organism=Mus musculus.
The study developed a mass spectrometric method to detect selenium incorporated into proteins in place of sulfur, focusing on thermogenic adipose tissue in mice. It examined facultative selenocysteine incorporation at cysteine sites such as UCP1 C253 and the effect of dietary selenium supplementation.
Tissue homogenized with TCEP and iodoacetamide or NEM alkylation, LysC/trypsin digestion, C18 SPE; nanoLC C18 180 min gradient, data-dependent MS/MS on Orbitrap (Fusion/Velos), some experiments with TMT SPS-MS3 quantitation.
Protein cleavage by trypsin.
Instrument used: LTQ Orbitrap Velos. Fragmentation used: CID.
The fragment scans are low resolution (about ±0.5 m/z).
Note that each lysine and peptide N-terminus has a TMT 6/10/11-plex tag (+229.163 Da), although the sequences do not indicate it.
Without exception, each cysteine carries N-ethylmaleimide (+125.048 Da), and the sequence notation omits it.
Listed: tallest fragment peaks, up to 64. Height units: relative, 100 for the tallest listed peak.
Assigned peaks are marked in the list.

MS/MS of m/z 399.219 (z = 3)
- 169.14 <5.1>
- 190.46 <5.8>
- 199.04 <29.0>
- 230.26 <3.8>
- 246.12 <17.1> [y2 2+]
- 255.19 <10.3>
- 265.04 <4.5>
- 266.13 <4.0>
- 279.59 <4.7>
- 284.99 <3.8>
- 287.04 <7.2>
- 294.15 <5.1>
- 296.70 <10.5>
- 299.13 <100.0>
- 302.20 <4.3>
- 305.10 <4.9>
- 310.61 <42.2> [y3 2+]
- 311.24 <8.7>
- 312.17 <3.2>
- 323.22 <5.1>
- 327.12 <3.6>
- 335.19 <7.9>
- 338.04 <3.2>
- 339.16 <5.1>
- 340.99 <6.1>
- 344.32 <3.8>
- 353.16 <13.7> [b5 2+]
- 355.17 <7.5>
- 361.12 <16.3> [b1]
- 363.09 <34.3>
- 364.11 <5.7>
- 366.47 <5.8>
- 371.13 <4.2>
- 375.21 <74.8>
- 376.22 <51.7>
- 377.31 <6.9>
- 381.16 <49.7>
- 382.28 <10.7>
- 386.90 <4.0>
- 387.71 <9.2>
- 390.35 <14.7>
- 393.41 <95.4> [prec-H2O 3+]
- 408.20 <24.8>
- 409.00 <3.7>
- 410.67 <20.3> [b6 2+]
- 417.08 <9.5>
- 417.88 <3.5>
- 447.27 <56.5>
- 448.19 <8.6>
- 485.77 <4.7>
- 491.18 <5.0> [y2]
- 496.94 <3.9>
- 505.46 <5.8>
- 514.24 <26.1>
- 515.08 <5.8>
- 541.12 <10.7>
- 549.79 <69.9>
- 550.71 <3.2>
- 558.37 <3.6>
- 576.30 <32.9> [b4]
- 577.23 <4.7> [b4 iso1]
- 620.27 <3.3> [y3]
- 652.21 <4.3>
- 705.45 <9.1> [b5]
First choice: MAGSEDK
Chance of being right: 0.95
Share of listed intensity explained: 25%
Cleavages seen: 4 of 6
Protein: Glutaminyl-peptide cyclotransferase (Qpct, Q9CYK2)
Taxon: Mus musculus
Order not shown by the fragments: A2-S4